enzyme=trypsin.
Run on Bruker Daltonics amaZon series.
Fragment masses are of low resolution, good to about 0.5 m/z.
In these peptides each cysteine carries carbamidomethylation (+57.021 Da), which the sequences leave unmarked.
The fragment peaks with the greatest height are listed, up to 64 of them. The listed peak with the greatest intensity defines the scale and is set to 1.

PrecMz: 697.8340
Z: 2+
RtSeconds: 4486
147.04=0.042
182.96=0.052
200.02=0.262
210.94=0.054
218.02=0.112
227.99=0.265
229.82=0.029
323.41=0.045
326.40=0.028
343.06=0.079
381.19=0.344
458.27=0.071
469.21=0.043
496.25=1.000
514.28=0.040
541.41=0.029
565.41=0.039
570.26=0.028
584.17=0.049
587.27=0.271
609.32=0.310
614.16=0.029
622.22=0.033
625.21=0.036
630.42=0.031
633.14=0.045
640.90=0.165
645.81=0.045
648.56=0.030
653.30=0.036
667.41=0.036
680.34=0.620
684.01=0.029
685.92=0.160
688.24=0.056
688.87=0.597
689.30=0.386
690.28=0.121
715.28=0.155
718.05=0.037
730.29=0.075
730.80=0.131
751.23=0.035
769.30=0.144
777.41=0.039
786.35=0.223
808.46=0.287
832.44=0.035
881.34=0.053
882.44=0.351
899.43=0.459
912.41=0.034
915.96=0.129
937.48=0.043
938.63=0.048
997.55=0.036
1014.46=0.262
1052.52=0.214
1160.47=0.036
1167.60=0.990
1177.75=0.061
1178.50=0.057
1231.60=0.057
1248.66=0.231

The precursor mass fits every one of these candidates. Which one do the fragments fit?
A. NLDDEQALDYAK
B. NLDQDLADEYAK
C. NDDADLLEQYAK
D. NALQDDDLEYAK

Which one? A, NLDDEQALDYAK. b and y ion matches: 23 for A, 13 for B, 9 for C and 7 for D.

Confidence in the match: near certain
Marked peaks: 147.04: y1; 200.02: a2 or y2-H2O; 218.02: y2; 227.99: b2; 343.06: b3; 381.19: y3; 458.27: b4; 469.21: y8++; 496.25: y4; 570.26: b5-NH3; 587.27: b5; 609.32: y5; 640.90: y11++; 680.34: y6; 688.87: precursor-H2O++; 715.28: b6; 769.30: b7-NH3; 786.35: b7; 808.46: y7; 881.34: b8-H2O; 882.44: b8-NH3; 899.43: b8; 937.48: y8; 997.55: b9-NH3; 1014.46: b9; 1052.52: y9; 1160.47: b10-NH3; 1167.60: y10; 1231.60: b11-NH3; 1248.66: b11